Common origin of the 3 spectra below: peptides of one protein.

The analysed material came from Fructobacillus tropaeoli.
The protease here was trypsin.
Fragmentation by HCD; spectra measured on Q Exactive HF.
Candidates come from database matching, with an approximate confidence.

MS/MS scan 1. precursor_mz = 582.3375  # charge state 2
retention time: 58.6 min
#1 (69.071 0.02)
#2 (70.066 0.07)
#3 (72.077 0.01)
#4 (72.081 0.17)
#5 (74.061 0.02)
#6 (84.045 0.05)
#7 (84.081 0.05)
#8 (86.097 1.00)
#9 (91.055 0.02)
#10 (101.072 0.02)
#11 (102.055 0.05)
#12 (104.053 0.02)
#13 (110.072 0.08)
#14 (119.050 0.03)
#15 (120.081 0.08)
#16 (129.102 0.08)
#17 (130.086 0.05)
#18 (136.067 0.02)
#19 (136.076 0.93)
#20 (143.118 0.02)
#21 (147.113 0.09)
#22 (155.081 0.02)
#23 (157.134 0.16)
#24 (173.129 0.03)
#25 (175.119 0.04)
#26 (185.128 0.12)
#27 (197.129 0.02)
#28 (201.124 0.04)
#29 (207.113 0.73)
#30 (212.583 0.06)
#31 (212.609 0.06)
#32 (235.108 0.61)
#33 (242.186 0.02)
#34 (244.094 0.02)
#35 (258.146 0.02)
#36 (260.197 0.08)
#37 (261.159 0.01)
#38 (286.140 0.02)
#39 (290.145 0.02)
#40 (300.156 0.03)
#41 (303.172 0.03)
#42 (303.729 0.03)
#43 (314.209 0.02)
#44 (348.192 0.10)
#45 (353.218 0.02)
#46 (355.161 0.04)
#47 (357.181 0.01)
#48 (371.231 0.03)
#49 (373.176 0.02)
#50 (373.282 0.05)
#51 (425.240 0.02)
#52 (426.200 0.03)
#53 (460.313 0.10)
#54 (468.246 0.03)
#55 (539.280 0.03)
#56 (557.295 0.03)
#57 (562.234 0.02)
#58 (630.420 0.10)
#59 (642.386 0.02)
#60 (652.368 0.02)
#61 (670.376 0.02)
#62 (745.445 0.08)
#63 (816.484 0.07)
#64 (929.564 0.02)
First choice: YALADGISLLK, almost certain, 99%
Ions assigned: 147.113 y(1)+, 260.197 y(2)+, 373.282 y(3)+, 460.313 y(4)+, 630.420 y(6)+, 745.445 y(7)+, 816.484 y(8)+, 929.564 y(9)+, 235.108 b(2)+, 348.192 b(3)+, 129.102 y(1)-H2O+, 130.086 y(1)-NH3+, 242.186 y(2)-H2O+, 207.113 a(2)+, 157.134 AL-CO internal, 173.129 IS-CO internal, 185.128 AL internal, 201.124 IS internal, 244.094 ADG internal, 258.146 GIS internal, 286.140 DGI internal, 300.156 LAD internal, 314.209 ISL internal, 371.231 GISL internal, 84.081 immonium K-NH3, 86.097 immonium L/I, 136.076 immonium Y

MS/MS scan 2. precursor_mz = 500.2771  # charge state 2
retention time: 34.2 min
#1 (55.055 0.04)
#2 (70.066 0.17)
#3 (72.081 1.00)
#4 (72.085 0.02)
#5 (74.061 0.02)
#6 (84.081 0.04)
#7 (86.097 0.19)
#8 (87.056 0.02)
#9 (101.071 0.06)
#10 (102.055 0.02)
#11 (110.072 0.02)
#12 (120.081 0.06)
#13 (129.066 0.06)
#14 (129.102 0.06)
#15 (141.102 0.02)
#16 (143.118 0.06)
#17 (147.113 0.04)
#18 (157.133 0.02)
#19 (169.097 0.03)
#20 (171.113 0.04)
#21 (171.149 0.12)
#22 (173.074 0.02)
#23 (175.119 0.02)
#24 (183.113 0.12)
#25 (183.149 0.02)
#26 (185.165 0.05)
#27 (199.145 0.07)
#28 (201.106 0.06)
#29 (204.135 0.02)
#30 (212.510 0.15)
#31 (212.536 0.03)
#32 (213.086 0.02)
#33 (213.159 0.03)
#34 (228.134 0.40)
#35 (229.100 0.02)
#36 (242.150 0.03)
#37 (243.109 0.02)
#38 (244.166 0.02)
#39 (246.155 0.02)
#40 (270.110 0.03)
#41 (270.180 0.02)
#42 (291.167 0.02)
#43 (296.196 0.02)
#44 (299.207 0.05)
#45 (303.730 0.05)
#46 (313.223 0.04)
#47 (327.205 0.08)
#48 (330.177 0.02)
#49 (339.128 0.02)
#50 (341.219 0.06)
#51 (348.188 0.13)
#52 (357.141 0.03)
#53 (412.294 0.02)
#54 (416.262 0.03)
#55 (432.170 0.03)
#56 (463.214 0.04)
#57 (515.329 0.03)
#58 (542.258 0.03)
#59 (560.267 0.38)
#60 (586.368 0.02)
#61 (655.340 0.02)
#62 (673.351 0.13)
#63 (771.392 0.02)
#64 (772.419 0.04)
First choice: GAVVLPN[+0.9840]GSGK, almost certain, 99%
Ions assigned: 147.113 y(1)+, 204.135 y(2)+, 291.167 y(3)+, 348.188 y(4)+, 463.214 y(5)+, 560.267 y(6)+, 673.351 y(7)+, 772.419 y(8)+, 129.066 b(2)+, 228.134 b(3)+, 327.205 b(4)+, 129.102 y(1)-H2O+, 330.177 y(4)-H2O+, 542.258 y(6)-H2O+, 655.340 y(7)-H2O+, 101.071 a(2)+, 299.207 a(4)+, 143.118 AV-CO internal, 171.113 AV internal, 171.149 VV-CO internal, 185.165 VL-CO internal, 199.145 VV internal, 213.086 PN[+0.9840] internal, 213.159 VL internal, 270.110 PN[+0.9840]G internal, 270.180 AVV internal, 357.141 PN[+0.9840]GS internal, 70.066 immonium P, 72.081 immonium V, 84.081 immonium K-NH3, 86.097 immonium L/I

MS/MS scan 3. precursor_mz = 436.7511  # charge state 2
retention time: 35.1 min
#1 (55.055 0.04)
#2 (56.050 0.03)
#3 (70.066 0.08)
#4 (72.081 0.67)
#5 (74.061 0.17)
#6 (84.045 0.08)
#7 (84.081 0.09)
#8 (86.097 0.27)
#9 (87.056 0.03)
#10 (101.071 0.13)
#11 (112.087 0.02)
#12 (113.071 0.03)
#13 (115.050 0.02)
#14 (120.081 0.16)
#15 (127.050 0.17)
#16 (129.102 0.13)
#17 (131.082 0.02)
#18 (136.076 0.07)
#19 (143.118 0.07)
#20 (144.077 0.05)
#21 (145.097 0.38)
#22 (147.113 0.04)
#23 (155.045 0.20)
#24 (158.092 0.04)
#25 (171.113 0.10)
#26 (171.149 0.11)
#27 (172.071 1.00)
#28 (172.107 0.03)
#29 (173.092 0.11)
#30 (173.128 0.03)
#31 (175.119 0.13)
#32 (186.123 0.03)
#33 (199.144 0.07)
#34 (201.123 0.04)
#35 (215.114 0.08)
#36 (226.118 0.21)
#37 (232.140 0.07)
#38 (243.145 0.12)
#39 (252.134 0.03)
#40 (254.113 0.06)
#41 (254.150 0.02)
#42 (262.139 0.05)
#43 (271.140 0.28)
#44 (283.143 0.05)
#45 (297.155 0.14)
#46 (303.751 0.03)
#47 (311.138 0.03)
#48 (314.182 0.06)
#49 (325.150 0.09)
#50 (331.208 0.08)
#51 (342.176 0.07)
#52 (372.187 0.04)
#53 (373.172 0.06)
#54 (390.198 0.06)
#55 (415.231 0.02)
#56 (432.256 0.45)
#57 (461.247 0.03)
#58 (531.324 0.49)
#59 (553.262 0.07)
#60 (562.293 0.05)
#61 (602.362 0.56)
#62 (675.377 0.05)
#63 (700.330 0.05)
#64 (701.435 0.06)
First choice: GNVAVTVGR, almost certain, 99%
Ions assigned: 175.119 y(1)+, 232.140 y(2)+, 331.208 y(3)+, 432.256 y(4)+, 531.324 y(5)+, 602.362 y(6)+, 701.435 y(7)+, 172.071 b(2)+, 271.140 b(3)+, 342.176 b(4)+, 158.092 y(1)-NH3+, 215.114 y(2)-NH3+, 314.182 y(3)-NH3+, 415.231 y(4)-NH3+, 155.045 b(2)-NH3+, 254.113 b(3)-NH3+, 325.150 b(4)-NH3+, 144.077 a(2)+, 243.145 a(3)+, 143.118 VA-CO internal, 171.113 VA internal, 173.128 VT-CO internal, 201.123 VT internal, 72.081 immonium V, 74.061 immonium T, 87.056 immonium N, 112.087 immonium R-NH3

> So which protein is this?
Large ribosomal subunit protein uL1 (rplA, A0A3F3H4S8).

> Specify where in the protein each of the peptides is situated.
YALADGISLLK (22-32), GAVVLPNGSGK (62-72), GNVAVTVGR (170-178).

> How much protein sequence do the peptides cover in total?
13% coverage, from 31 of 230 residues.